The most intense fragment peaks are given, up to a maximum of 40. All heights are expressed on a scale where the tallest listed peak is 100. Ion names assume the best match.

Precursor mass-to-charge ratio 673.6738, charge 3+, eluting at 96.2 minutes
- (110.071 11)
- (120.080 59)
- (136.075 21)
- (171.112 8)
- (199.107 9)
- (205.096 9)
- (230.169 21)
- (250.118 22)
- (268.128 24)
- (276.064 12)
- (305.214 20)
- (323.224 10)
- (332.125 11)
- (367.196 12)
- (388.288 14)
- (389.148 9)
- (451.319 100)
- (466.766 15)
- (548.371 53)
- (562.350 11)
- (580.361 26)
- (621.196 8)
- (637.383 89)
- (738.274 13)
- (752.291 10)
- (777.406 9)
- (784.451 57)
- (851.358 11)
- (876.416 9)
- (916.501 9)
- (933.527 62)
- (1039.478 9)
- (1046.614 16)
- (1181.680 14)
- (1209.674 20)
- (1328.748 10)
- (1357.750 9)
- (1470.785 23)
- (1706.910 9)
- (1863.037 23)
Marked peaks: F immonium = 120.080 | internal PT-28 = 171.112 | internal PT = 199.107 | internal FG = 205.096 | internal DC[Carbamidomethyl] = 276.064 | cleaved tag = 305.214 | b3 = 389.148 | y1 = 451.319 | y2-18 = 562.350 | y2 = 580.361 | y3 = 637.383 | b6 = 752.291 | y4 = 784.451 | b7 = 851.358
Ranked matches:
* IDC[Carbamidomethyl]FSEVPTSVFGEK[TMTpro], 99%
Elemental formula: C84[13C]7H140N18[15N]2O29S | Explained intensity: 48% | Cleavages seen: 7 of 14 | Organism: Mus musculus | Observed mass: 2018.000 Da | Order not shown by the fragments: I1-C3, F4-E6, P8-V11

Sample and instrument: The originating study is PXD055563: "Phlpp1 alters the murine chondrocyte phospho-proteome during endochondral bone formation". Organism of origin: Mus musculus. Recorded for this sample: material: chondrocytes; extract: total protein (unenriched); fraction: 10. Digest: trypsin. These spectra were measured on Orbitrap Fusion Lumos.